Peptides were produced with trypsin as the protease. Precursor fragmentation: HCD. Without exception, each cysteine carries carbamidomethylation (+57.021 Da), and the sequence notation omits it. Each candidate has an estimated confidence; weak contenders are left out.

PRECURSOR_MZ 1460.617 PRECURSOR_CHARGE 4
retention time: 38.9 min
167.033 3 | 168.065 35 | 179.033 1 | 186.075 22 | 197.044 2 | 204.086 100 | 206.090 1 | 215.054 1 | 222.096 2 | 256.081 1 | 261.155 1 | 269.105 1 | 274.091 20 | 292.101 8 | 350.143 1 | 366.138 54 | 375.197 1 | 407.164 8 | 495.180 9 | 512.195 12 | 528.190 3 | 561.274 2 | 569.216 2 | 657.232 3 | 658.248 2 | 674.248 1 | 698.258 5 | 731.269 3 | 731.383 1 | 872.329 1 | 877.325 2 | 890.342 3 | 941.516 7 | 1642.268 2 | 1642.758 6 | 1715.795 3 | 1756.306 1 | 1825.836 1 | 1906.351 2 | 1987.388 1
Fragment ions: -
Ranked matches: none found
Observed mass: 5838.439 Da